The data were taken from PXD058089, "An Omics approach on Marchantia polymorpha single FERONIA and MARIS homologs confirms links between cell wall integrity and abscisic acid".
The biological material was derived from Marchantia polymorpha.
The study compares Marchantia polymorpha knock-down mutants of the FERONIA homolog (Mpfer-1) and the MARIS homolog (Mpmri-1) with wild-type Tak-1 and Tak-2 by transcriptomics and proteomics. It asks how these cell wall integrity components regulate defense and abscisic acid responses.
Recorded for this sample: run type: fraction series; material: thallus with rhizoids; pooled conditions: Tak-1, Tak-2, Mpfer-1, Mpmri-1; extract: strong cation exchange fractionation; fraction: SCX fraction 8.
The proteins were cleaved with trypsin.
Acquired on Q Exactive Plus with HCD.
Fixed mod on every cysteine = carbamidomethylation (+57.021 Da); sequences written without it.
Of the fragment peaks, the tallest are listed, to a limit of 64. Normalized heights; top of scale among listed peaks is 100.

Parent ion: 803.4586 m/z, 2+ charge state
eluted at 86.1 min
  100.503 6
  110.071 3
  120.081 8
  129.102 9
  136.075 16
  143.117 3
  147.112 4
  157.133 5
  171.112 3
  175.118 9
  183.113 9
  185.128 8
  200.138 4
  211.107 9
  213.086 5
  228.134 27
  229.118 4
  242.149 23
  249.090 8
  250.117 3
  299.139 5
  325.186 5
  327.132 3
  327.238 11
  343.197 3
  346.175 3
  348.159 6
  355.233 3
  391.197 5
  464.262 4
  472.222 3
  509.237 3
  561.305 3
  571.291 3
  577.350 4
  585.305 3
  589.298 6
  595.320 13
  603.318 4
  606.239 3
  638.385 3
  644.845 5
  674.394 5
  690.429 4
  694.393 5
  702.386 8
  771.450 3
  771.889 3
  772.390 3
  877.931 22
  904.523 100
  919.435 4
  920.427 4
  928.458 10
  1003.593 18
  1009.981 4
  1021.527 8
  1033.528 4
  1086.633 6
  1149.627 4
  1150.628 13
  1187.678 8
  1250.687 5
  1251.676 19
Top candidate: IAGLTM[+15.9949]VPLVGTVYR (confident)
PTMs: oxidation on M6; Elemental formula: C73H124N18O20S; Calculated monoisotopic mass: 1604.8960 Da; Share of listed intensity explained: 58%; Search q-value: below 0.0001; Precursor neutral mass: 1604.903 Da
Fragment matches: Y immonium (136.075), internal GL-CO (143.117), a2 (157.133), internal GL (171.112), y1 (175.118), b2 (185.128), b3 (242.149), internal TM[+15.9949] (249.090), a4 (327.238), internal AGLT (343.197), internal TM[+15.9949]V (348.159), b4 (355.233), b6-H2O (585.305), y5 (595.320), b6 (603.318), b7-CH4SO (638.385), a7 (674.394), y6 (694.393), b7 (702.386), precursor-CH4SO(2+) (771.450), y8 (904.523), y9 (1003.593), y10-CH4SO (1086.633), y10 (1150.628), y11-CH4SO (1187.678), y11 (1251.676)
Likely co-fragmented peptide: LNYYTPDYETKDTDILAAFR [z=3] - b2 (228.134), b3 (391.197), y4 (464.262), y5 (577.350), y6 (690.429), y9 (1021.527), y10 (1149.627)